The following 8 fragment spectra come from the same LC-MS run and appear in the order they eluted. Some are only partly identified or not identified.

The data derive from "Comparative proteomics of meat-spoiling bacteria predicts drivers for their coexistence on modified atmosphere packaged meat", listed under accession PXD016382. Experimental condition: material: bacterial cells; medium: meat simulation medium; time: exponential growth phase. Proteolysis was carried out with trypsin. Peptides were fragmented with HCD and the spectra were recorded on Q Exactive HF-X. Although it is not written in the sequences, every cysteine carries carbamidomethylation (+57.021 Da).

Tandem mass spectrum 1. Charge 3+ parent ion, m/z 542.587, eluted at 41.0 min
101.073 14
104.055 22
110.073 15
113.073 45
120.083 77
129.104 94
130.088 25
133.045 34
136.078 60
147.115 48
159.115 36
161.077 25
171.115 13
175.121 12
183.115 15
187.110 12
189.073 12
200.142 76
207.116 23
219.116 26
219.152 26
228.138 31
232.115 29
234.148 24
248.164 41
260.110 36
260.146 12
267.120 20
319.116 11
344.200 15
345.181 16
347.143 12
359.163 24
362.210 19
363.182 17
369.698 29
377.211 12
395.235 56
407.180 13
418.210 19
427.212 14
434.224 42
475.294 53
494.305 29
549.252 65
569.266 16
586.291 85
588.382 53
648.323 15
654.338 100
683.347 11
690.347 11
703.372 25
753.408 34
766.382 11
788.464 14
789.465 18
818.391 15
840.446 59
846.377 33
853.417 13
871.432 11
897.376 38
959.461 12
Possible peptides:
* FVGHTFECVDAGMR (0.90)
Mods: only the fixed ones | Backbone bonds with an ion: 7 of 13 | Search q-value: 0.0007 | Species: Carnobacterium divergens
Annotated peaks:
101.073 14 ?
104.055 22 M immonium
110.073 15 H immonium
113.073 45 ?
120.083 77 F immonium
129.104 94 ?
130.088 25 ?
133.045 34 C(cam) immonium
136.078 60 ?
147.115 48 ?
159.115 36 ?
161.077 25 ?
171.115 13 ?
175.121 12 y1
183.115 15 ?
187.110 12 ?
189.073 12 ?
200.142 76 ?
207.116 23 ?
219.116 26 ?
219.152 26 a2
228.138 31 ?
232.115 29 ?
234.148 24 ?
248.164 41 ?
260.110 36 ?
260.146 12 ?
267.120 20 ?
319.116 11 ?
344.200 15 ?
345.181 16 b6 2+
347.143 12 ?
359.163 24 ?
362.210 19 ?
363.182 17 y3
369.698 29 ?
377.211 12 ?
395.235 56 ?
407.180 13 ?
418.210 19 ?
427.212 14 ?
434.224 42 y4
475.294 53 ?
494.305 29 ?
549.252 65 y5
569.266 16 ?
586.291 85 ?
588.382 53 ?
648.323 15 y6
654.338 100 ?
683.347 11 ?
690.347 11 ?
703.372 25 ?
753.408 34 ?
766.382 11 ?
788.464 14 ?
789.465 18 ?
818.391 15 b7
840.446 59 ?
846.377 33 ?
853.417 13 ?
871.432 11 ?
897.376 38 ?
959.461 12 ?
Probable second peptide in the scan: NLKDDPTSVCVFTK, charge 3, m/z 541.95; its peaks: 147.115 [y1], 228.138 [b2], 248.164 [y2], 395.235 [y3], 494.305 [y4], 586.291 [b5], 654.338 [y5], 683.347 [b6], 753.408 [y6], 871.432 [b8]

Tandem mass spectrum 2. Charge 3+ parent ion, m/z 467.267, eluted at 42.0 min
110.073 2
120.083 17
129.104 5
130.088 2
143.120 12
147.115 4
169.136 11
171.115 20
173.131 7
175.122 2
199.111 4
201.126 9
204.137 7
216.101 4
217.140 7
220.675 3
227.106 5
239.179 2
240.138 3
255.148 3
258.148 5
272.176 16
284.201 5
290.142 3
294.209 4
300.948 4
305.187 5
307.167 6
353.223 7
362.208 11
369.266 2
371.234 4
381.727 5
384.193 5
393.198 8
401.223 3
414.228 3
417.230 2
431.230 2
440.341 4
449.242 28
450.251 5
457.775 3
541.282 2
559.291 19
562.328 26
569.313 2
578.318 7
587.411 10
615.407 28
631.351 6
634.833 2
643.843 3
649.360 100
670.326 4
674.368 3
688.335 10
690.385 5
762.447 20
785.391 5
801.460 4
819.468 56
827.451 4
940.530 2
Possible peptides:
* IRVVFPEGTEPR (0.99)
Mods: none | Backbone bonds with an ion: 7 of 11 | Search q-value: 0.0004 | Species: Carnobacterium divergens
Annotated peaks:
110.073 2 ?
120.083 17 F immonium
129.104 5 ?
130.088 2 ?
143.120 12 ?
147.115 4 ?
169.136 11 ?
171.115 20 ?
173.131 7 ?
175.122 2 y1
199.111 4 ?
201.126 9 ?
204.137 7 ?
216.101 4 ?
217.140 7 ?
220.675 3 ?
227.106 5 ?
239.179 2 ?
240.138 3 ?
255.148 3 y2-NH3
258.148 5 ?
272.176 16 y2
284.201 5 ?
290.142 3 ?
294.209 4 ?
300.948 4 ?
305.187 5 ?
307.167 6 ?
353.223 7 ?
362.208 11 ?
369.266 2 b3
371.234 4 ?
381.727 5 ?
384.193 5 y3-NH3
393.198 8 y7 2+
401.223 3 y3
414.228 3 ?
417.230 2 ?
431.230 2 ?
440.341 4 ?
449.242 28 ?
450.251 5 ?
457.775 3 ?
541.282 2 y5-H2O
559.291 19 y5
562.328 26 ?
569.313 2 ?
578.318 7 ?
587.411 10 a5
615.407 28 b5
631.351 6 ?
634.833 2 ?
643.843 3 ?
649.360 100 ?
670.326 4 y6-H2O
674.368 3 ?
688.335 10 y6
690.385 5 ?
762.447 20 ?
785.391 5 y7
801.460 4 ?
819.468 56 ?
827.451 4 ?
940.530 2 ?
Probable second peptide in the scan: LGISLSGTGK, charge 2, m/z 466.78; its peaks: 147.115 [y1], 171.115 [b2], 204.137 [y2], 284.201 [b3], 305.187 [y3], 362.208 [y4], 371.234 [b4], 449.242 [y5], 562.328 [y6], 649.360 [y7], 762.447 [y8], 819.468 [y9]

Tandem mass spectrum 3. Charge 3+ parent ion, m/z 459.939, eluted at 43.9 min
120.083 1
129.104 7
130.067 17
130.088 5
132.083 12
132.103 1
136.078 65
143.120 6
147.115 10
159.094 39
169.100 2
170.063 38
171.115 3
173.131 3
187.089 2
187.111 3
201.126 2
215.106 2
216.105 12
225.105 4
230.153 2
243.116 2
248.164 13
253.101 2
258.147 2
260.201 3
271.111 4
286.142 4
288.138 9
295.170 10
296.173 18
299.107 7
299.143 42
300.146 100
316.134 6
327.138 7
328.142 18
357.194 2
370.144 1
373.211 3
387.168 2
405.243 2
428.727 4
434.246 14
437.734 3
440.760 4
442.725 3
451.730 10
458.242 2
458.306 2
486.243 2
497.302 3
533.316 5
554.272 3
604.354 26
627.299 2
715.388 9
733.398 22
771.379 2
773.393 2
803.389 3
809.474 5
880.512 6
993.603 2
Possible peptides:
* VDGIIAGAHNLGIK (0.90)
Mods: none | Backbone bonds with an ion: 6 of 13 | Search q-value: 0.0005
Annotated peaks:
120.083 1 ?
129.104 7 y1-H2O
130.067 17 ?
130.088 5 y1-NH3
132.083 12 ?
132.103 1 ?
136.078 65 ?
143.120 6 ?
147.115 10 y1
159.094 39 ?
169.100 2 ?
170.063 38 ?
171.115 3 ?
173.131 3 ?
187.089 2 ?
187.111 3 a2
201.126 2 ?
215.106 2 b2
216.105 12 ?
225.105 4 ?
230.153 2 ?
243.116 2 ?
248.164 13 ?
253.101 2 ?
258.147 2 ?
260.201 3 y2
271.111 4 ?
286.142 4 ?
288.138 9 ?
295.170 10 ?
296.173 18 ?
299.107 7 ?
299.143 42 ?
300.146 100 ?
316.134 6 ?
327.138 7 ?
328.142 18 ?
357.194 2 ?
370.144 1 ?
373.211 3 ?
387.168 2 ?
405.243 2 y8 2+
428.727 4 ?
434.246 14 ?
437.734 3 ?
440.760 4 y9 2+
442.725 3 ?
451.730 10 ?
458.242 2 ?
458.306 2 ?
486.243 2 ?
497.302 3 y10 2+
533.316 5 ?
554.272 3 ?
604.354 26 ?
627.299 2 ?
715.388 9 ?
733.398 22 ?
771.379 2 ?
773.393 2 ?
803.389 3 ?
809.474 5 y8
880.512 6 y9
993.603 2 y10
Probable second peptide in the scan: WEAVWTK, charge 2, m/z 460.24; its peaks: 248.164 [y2], 316.134 [b2], 387.168 [b3], 434.246 [y3], 486.243 [b4], 533.316 [y4], 604.354 [y5], 733.398 [y6]

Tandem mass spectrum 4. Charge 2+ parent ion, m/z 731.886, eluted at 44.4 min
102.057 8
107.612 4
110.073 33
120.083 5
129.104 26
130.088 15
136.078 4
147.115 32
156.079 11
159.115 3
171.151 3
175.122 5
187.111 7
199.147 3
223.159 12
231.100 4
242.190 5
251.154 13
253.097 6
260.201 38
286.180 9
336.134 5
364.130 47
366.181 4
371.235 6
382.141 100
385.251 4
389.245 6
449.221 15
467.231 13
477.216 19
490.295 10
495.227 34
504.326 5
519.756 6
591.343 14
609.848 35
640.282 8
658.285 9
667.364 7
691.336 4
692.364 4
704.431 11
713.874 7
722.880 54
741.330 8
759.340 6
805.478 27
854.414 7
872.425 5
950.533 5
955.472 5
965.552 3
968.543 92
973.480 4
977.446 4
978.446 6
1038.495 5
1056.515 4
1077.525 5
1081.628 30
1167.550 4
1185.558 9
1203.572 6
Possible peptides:
* EDHIYTLTTELK (0.99)
Mods: none | Backbone bonds with an ion: 11 of 11 | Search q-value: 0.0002 | Species: Carnobacterium divergens
Annotated peaks:
102.057 8 a1
107.612 4 ?
110.073 33 H immonium
120.083 5 ?
129.104 26 y1-H2O
130.088 15 y1-NH3
136.078 4 Y immonium
147.115 32 y1
156.079 11 ?
159.115 3 ?
171.151 3 ?
175.122 5 ?
187.111 7 ?
199.147 3 ?
223.159 12 int. HI-CO
231.100 4 int. TE
242.190 5 y2-H2O
251.154 13 int. HI
253.097 6 int. DH
260.201 38 y2
286.180 9 ?
336.134 5 ?
364.130 47 b3-H2O
366.181 4 int. DHI
371.235 6 y3-H2O
382.141 100 b3
385.251 4 ?
389.245 6 y3
449.221 15 ?
467.231 13 a4
477.216 19 b4-H2O
490.295 10 y4
495.227 34 b4
504.326 5 ?
519.756 6 ?
591.343 14 y5
609.848 35 y10 2+
640.282 8 b5-H2O
658.285 9 ?
667.364 7 y11 2+
691.336 4 ?
692.364 4 ?
704.431 11 y6
713.874 7 ?
722.880 54 precursor-H2O 2+
741.330 8 b6-H2O
759.340 6 b6
805.478 27 y7
854.414 7 b7-H2O
872.425 5 b7
950.533 5 y8-H2O
955.472 5 b8-H2O
965.552 3 ?
968.543 92 y8
973.480 4 b8
977.446 4 ?
978.446 6 ?
1038.495 5 ?
1056.515 4 b9-H2O
1077.525 5 ?
1081.628 30 y9
1167.550 4 ?
1185.558 9 b10-H2O
1203.572 6 b10

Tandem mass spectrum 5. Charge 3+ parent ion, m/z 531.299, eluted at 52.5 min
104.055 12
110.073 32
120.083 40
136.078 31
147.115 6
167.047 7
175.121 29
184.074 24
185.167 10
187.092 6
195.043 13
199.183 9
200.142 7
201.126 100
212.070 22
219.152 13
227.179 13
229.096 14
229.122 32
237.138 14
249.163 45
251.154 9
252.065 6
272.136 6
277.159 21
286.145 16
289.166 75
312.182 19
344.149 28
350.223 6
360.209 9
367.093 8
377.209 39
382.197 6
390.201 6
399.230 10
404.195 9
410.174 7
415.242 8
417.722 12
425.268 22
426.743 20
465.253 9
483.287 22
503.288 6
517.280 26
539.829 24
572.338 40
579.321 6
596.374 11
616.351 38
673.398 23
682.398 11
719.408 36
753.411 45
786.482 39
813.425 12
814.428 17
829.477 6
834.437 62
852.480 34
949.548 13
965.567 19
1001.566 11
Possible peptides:
* NNGDLLIVHVIDNR (0.99)
Mods: none | Backbone bonds with an ion: 11 of 13 | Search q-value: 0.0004
Annotated peaks:
104.055 12 ?
110.073 32 H immonium
120.083 40 ?
136.078 31 ?
147.115 6 ?
167.047 7 ?
175.121 29 y1
184.074 24 ?
185.167 10 ?
187.092 6 ?
195.043 13 ?
199.183 9 ?
200.142 7 ?
201.126 100 ?
212.070 22 b2-NH3
219.152 13 ?
227.179 13 ?
229.096 14 b2
229.122 32 ?
237.138 14 ?
249.163 45 ?
251.154 9 ?
252.065 6 ?
272.136 6 y2-NH3
277.159 21 ?
286.145 16 int. GDL
289.166 75 y2
312.182 19 ?
344.149 28 ?
350.223 6 int. IVH
360.209 9 ?
367.093 8 ?
377.209 39 y6 2+
382.197 6 ?
390.201 6 ?
399.230 10 int. GDLL
404.195 9 y3
410.174 7 ?
415.242 8 ?
417.722 12 ?
425.268 22 ?
426.743 20 y7 2+
465.253 9 int. HVID
483.287 22 y8 2+
503.288 6 ?
517.280 26 y4
539.829 24 y9 2+
572.338 40 ?
579.321 6 ?
596.374 11 y10 2+
616.351 38 y5
673.398 23 y12-H2O 2+
682.398 11 y12 2+
719.408 36 ?
753.411 45 y6
786.482 39 ?
813.425 12 ?
814.428 17 ?
829.477 6 ?
834.437 62 ?
852.480 34 y7
949.548 13 ?
965.567 19 y8
1001.566 11 ?
Probable second peptide in the scan: DLDFFIHR, charge 2, m/z 531.78; its peaks: 229.122 [b2], 312.182 [y2], 344.149 [b3], 425.268 [y3], 572.338 [y4], 719.408 [y5], 834.437 [y6]

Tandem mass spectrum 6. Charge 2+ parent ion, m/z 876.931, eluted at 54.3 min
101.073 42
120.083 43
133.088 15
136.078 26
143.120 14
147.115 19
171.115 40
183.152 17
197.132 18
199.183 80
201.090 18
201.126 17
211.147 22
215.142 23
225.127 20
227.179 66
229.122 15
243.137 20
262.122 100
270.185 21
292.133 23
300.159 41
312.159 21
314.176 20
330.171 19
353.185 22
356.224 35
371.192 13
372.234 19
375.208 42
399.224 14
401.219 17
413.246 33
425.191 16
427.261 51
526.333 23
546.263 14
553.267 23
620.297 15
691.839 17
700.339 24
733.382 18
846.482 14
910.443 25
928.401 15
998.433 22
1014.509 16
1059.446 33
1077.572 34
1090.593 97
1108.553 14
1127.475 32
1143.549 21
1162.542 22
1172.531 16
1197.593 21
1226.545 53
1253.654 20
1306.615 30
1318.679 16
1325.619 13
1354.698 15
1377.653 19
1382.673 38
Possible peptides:
* ELQPLIMDYMM[+15.9949]PQK (0.45)
* ELQPLIMDYM[+15.9949]MPQK (0.45)
* FNLAYETNVFYQDK via the M+1 peak (0.05)
Species: Carnobacterium divergens
Annotated peaks (first sequence):
101.073 42 Q immonium
120.083 43 ?
133.088 15 ?
136.078 26 Y immonium
143.120 14 ?
147.115 19 y1
171.115 40 ?
183.152 17 ?
197.132 18 ?
199.183 80 ?
201.090 18 ?
201.126 17 ?
211.147 22 ?
215.142 23 a2
225.127 20 b2-H2O
227.179 66 ?
229.122 15 ?
243.137 20 b2
262.122 100 ?
270.185 21 ?
292.133 23 ?
300.159 41 ?
312.159 21 ?
314.176 20 ?
330.171 19 ?
353.185 22 b3-H2O
356.224 35 ?
371.192 13 ?
372.234 19 y3
375.208 42 ?
399.224 14 ?
401.219 17 ?
413.246 33 ?
425.191 16 ?
427.261 51 ?
526.333 23 ?
546.263 14 ?
553.267 23 ?
620.297 15 ?
691.839 17 y11 2+
700.339 24 ?
733.382 18 ?
846.482 14 ?
910.443 25 ?
928.401 15 y7
998.433 22 ?
1014.509 16 ?
1059.446 33 y8
1077.572 34 ?
1090.593 97 ?
1108.553 14 ?
1127.475 32 ?
1143.549 21 ?
1162.542 22 ?
1172.531 16 y9
1197.593 21 ?
1226.545 53 ?
1253.654 20 ?
1306.615 30 ?
1318.679 16 y11-CH4SO
1325.619 13 ?
1354.698 15 ?
1377.653 19 ?
1382.673 38 y11
Probable second peptide in the scan: LIEAVVETDEDLMM[+15.9949]K, charge 2, m/z 876.44; its peaks: 227.179 [b2], 356.224 [b3], 427.261 [b4], 526.333 [b5], 998.433 [y8], 1127.475 [y9], 1226.545 [y10], 1325.619 [y11]

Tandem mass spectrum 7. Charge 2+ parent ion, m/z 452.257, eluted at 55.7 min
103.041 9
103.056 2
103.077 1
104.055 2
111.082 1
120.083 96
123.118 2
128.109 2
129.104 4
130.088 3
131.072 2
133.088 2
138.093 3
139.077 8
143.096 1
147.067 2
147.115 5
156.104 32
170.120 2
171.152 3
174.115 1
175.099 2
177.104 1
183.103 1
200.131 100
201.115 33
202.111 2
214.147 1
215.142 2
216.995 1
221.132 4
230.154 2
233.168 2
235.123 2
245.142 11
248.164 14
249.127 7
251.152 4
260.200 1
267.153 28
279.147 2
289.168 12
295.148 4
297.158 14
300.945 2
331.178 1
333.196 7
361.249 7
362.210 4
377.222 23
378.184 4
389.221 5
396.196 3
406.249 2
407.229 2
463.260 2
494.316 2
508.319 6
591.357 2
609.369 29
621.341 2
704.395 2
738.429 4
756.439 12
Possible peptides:
* FFTFLTK (0.99)
Mods: none | Backbone bonds with an ion: 6 of 6 | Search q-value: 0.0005 | Species: Carnobacterium divergens
Annotated peaks:
103.041 9 ?
103.056 2 ?
103.077 1 ?
104.055 2 ?
111.082 1 ?
120.083 96 F immonium
123.118 2 ?
128.109 2 ?
129.104 4 y1-H2O
130.088 3 y1-NH3
131.072 2 ?
133.088 2 ?
138.093 3 ?
139.077 8 ?
143.096 1 ?
147.067 2 ?
147.115 5 y1
156.104 32 ?
170.120 2 ?
171.152 3 ?
174.115 1 ?
175.099 2 ?
177.104 1 ?
183.103 1 ?
200.131 100 ?
201.115 33 ?
202.111 2 ?
214.147 1 ?
215.142 2 ?
216.995 1 ?
221.132 4 ?
230.154 2 y2-H2O
233.168 2 ?
235.123 2 ?
245.142 11 ?
248.164 14 y2
249.127 7 ?
251.152 4 ?
260.200 1 ?
267.153 28 a2
279.147 2 ?
289.168 12 ?
295.148 4 b2
297.158 14 ?
300.945 2 ?
331.178 1 ?
333.196 7 ?
361.249 7 y3
362.210 4 int. TFL
377.222 23 ?
378.184 4 b3-H2O
389.221 5 ?
396.196 3 b3
406.249 2 ?
407.229 2 ?
463.260 2 int. TFLT
494.316 2 ?
508.319 6 y4
591.357 2 y5-H2O
609.369 29 y5
621.341 2 ?
704.395 2 ?
738.429 4 y6-H2O
756.439 12 y6

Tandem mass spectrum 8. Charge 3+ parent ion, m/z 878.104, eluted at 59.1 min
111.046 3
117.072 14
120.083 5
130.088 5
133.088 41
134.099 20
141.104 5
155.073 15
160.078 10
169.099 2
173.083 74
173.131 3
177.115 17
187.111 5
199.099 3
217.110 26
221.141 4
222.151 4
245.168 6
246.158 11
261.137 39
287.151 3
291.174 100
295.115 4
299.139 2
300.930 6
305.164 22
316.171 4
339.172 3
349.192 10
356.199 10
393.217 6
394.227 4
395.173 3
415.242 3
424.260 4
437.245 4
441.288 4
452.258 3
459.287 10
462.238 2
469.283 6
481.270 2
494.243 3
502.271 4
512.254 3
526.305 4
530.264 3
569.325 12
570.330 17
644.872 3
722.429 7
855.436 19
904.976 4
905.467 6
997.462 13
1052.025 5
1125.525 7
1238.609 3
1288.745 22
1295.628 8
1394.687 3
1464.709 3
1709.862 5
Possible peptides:
* AGSTGGVYMVPAFVGLGAPHWDTDAR (0.90)
Mods: none | Backbone bonds with an ion: 10 of 25 | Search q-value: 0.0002 | Species: Carnobacterium divergens
Annotated peaks:
111.046 3 ?
117.072 14 ?
120.083 5 F immonium
130.088 5 ?
133.088 41 ?
134.099 20 ?
141.104 5 ?
155.073 15 ?
160.078 10 ?
169.099 2 ?
173.083 74 ?
173.131 3 ?
177.115 17 ?
187.111 5 ?
199.099 3 ?
217.110 26 ?
221.141 4 ?
222.151 4 ?
245.168 6 ?
246.158 11 y2
261.137 39 ?
287.151 3 ?
291.174 100 ?
295.115 4 ?
299.139 2 b4-H2O
300.930 6 ?
305.164 22 ?
316.171 4 ?
339.172 3 ?
349.192 10 ?
356.199 10 ?
393.217 6 ?
394.227 4 ?
395.173 3 ?
415.242 3 ?
424.260 4 ?
437.245 4 ?
441.288 4 ?
452.258 3 ?
459.287 10 ?
462.238 2 y4
469.283 6 ?
481.270 2 ?
494.243 3 ?
502.271 4 a7
512.254 3 b7-H2O
526.305 4 ?
530.264 3 b7
569.325 12 ?
570.330 17 ?
644.872 3 ?
722.429 7 ?
855.436 19 y16 2+
904.976 4 y17 2+
905.467 6 ?
997.462 13 y8
1052.025 5 y19 2+
1125.525 7 y10
1238.609 3 b13
1288.745 22 ?
1295.628 8 y12
1394.687 3 b15
1464.709 3 ?
1709.862 5 y16